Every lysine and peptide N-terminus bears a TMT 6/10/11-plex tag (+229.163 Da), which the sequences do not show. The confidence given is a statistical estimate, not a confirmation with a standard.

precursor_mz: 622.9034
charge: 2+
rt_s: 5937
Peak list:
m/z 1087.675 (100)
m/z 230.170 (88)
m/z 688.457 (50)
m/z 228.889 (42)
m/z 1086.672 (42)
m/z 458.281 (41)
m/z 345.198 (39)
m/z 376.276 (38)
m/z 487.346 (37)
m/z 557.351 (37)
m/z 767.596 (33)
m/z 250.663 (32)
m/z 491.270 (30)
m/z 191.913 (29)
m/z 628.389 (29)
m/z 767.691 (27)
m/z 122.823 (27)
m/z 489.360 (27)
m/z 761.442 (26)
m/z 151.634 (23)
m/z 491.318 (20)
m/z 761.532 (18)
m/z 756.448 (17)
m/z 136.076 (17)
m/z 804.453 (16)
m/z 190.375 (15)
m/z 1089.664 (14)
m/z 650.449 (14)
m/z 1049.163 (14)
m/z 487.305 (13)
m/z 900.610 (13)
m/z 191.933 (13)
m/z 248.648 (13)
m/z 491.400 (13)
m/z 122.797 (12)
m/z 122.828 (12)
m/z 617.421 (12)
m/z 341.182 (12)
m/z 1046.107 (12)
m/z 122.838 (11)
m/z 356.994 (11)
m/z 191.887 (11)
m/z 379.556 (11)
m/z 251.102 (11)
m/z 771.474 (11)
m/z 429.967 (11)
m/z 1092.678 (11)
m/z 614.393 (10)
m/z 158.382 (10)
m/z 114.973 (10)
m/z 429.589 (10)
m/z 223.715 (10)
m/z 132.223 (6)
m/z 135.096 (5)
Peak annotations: {"230.170": "whole tag", "345.198": "b1", "376.276": "y1", "458.281": "b2", "489.360": "y2", "557.351": "b3", "614.393": "precursor-NH3 2+", "617.421": "y3", "628.389": "b4", "688.457": "y4", "756.448": "b5", "900.610": "y6"}
Proposed sequence: DIVAQIK, medium, 70%; else DLVAQLK, very low, 25%
These differ only by I and L, which have the same mass.

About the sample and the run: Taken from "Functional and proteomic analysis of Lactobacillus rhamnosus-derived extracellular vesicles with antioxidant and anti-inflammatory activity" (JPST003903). Sample source (organism): Lacticaseibacillus rhamnosus. Vesicles lysed in 8 M urea, reduced with DTT, alkylated with iodoacetamide, trypsin digested, C18 desalted, TMT 6-plex labelled and pooled; nano-LC on PepMap C18 50 cm, 180 min gradient, Orbitrap Exploris 480. Digestion was done with trypsin. Fragmentation was carried out by HCD.